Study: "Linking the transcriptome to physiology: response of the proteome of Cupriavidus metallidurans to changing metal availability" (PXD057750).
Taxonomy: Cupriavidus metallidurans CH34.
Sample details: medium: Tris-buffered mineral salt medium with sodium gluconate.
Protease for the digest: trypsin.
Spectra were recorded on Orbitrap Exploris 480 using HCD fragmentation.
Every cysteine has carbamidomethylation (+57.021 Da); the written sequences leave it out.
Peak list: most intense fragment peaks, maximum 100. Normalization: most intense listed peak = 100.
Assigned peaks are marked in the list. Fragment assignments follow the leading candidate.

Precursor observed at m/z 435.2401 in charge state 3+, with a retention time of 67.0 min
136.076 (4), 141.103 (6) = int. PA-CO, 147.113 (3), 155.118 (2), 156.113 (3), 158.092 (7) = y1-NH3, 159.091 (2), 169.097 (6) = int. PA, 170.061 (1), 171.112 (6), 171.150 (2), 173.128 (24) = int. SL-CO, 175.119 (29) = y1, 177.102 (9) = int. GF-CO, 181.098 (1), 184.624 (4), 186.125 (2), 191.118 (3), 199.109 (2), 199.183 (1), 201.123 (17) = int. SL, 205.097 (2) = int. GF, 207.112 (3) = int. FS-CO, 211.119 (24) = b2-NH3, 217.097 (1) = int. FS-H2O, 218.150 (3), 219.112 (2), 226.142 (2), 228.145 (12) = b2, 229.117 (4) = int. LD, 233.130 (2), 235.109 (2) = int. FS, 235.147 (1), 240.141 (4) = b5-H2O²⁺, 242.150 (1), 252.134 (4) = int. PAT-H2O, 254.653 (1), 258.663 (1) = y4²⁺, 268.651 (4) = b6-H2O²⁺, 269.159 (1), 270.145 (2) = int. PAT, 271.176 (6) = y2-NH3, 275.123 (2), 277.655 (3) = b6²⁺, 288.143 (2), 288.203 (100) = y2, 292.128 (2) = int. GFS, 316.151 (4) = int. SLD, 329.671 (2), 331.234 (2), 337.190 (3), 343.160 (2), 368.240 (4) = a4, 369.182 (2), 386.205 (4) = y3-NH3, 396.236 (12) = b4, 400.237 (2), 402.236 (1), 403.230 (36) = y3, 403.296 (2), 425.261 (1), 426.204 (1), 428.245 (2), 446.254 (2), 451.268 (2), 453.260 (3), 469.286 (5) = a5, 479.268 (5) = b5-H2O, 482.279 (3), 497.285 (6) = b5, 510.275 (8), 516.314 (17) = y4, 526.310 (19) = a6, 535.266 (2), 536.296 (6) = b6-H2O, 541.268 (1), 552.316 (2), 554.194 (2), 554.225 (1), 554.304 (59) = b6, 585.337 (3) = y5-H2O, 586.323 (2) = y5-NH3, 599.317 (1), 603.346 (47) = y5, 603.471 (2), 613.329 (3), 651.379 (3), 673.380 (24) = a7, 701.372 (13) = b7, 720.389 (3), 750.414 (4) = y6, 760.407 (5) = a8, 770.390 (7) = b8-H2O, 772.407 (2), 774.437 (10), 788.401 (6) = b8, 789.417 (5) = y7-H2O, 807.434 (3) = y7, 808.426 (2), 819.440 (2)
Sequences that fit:
1) ARPATGFSLDLR, firm
Chemical formula: C57H94N18O17; Calculated monoisotopic mass: 1302.7044 Da; Matched intensity: 82%; Taxon: Cupriavidus metallidurans; Observed mass: 1302.698 Da; Order not fixed by the main ion series: A1-R2, P3-A4